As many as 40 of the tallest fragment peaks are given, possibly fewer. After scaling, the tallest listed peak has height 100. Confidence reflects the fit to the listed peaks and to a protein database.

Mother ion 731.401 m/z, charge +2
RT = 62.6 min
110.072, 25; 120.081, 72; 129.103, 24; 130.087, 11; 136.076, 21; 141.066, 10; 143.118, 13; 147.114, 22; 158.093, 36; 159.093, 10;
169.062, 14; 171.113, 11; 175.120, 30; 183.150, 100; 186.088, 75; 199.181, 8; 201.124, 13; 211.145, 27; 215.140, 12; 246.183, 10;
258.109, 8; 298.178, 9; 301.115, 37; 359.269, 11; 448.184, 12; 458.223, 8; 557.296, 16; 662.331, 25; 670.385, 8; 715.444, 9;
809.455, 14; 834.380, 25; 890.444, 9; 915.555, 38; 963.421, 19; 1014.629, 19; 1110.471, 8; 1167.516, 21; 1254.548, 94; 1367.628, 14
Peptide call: NADFVSLEQVIVK
Reliability: very high
Modified residues: none; Chemical formula: C66H108N16O21; Theoretical neutral mass: 1460.7875 Da; Share of listed intensity explained: 41%; Cleavages seen: 8 of 12; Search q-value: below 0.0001; Order not shown by the fragments: N1-A2, S6-L7, E8-V10
Interpreted peaks:
110.072, 25 ?; 120.081, 72 immonium F; 129.103, 24 y1-H2O; 130.087, 11 y1-NH3; 136.076, 21 ?; 141.066, 10 ?; 143.118, 13 ?; 147.114, 22 y1; 158.093, 36 a2; 159.093, 10 ?;
169.062, 14 b2-NH3; 171.113, 11 ?; 175.120, 30 ?; 183.150, 100 ?; 186.088, 75 b2; 199.181, 8 ?; 201.124, 13 ?; 211.145, 27 ?; 215.140, 12 ?; 246.183, 10 y2;
258.109, 8 ?; 298.178, 9 ?; 301.115, 37 b3; 359.269, 11 y3; 448.184, 12 b4; 458.223, 8 ?; 557.296, 16 ?; 662.331, 25 ?; 670.385, 8 ?; 715.444, 9 y6;
809.455, 14 ?; 834.380, 25 ?; 890.444, 9 ?; 915.555, 38 y8; 963.421, 19 ?; 1014.629, 19 y9; 1110.471, 8 ?; 1167.516, 21 ?; 1254.548, 94 ?; 1367.628, 14 ?

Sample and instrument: Digest: trypsin. Precursor fragmentation: HCD.